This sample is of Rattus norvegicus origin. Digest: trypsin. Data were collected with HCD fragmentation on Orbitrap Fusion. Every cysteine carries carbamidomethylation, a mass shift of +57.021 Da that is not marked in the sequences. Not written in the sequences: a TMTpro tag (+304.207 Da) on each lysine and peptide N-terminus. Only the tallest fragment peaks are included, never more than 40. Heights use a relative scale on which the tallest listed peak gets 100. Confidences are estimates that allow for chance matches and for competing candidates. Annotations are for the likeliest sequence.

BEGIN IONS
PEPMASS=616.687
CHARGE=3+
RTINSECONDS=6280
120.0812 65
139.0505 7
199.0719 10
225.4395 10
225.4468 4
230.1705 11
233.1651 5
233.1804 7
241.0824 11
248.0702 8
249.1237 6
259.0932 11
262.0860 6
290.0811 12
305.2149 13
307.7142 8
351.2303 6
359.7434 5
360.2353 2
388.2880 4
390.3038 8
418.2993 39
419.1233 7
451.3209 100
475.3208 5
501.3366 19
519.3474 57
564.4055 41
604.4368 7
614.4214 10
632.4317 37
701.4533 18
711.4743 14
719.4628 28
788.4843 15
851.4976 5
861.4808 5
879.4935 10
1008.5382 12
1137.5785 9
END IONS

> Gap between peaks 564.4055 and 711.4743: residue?
A residue mass of 147.0684, that of phenylalanine (F), matches the observed gap of 147.0688.

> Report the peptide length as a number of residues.
Residue count: 10.

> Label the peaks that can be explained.
451.3209  y1 +K
564.4055  y2 +I
711.4743  y3 +F
418.2993  b1 +L
519.3474  b2 +T
632.4317  b3 +L
719.4628  b4 +S
879.4935  b5 +C
1008.5382  b6 +E
1137.5785  b7 +E
501.3366  b2-H2O
614.4214  b3-H2O
701.4533  b4-H2O
861.4808  b5-H2O
390.3038  a1
604.4368  a3
851.4976  a5
241.0824  int. EE-H2O
248.0702  int. SC
259.0932  int. EE
262.0860  int. CE-CO
290.0811  int. CE
419.1233  int. CEE
120.0812  F immonium
305.2149  intact tag

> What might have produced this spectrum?
LTLSCEEFIK
Certainty: 0.99
Other possibilities: -

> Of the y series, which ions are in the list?
y1, y2 and y3.

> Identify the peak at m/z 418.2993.
Ion: b1. m/z: 418.2993. Corresponds to the first residue (L), charge 1+.